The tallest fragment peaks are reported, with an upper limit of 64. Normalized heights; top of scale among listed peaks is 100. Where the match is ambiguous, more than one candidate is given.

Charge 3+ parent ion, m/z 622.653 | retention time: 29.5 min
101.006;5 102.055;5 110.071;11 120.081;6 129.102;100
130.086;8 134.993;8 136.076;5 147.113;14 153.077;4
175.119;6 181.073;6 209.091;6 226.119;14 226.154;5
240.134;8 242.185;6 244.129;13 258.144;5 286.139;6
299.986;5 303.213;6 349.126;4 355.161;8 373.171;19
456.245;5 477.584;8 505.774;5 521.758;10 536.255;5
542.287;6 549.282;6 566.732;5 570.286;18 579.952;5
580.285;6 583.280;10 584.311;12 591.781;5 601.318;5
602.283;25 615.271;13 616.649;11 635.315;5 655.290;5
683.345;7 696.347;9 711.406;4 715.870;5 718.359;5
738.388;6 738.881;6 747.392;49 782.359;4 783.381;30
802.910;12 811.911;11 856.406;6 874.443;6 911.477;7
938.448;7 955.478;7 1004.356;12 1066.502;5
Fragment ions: y(1)-H2O 129.102, y(12)²⁺ 747.392, y(6) 783.381, b(3) 373.171, y(1) 147.113, b(2)-H2O 226.119, b(2) 244.129, y(14)³⁺ 584.311, y(13)-H2O²⁺ 802.910, y(13)²⁺ 811.911, prec-H2O³⁺ 616.649, y(5) 696.347, b(3)-H2O 355.161, internal KE-H2O 240.134, y(1)-NH3 130.086, y(7) 911.477, b(8)-NH3 938.448, b(8) 955.478, y(2) 303.213, b(7) 856.406, y(4) 549.282, b(9)²⁺ 542.287, imm F 120.081, y(12)-NH3²⁺ 738.881, y(12)-H2O²⁺ 738.388, internal KE 258.144, y(7)²⁺ 456.245, internal PK 226.154, y(8)²⁺ 505.774, imm E 102.055, internal PKEEVK 711.406
Ranked matches: {"DKEPKEEVKSFMDRK": "99%"}
PTMs: none
Elemental formula: C80H132N22O27S
Calculated mass: 1864.9353 Da
Share of listed intensity explained: 63%
Bonds covered: 10 of 14
Organism: Homo sapiens
Measured neutral mass: 1864.937 Da

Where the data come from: Sampled organism(s): Homo sapiens. Proteins were subjected to digestion with trypsin. Tandem mass spectra were obtained by HCD.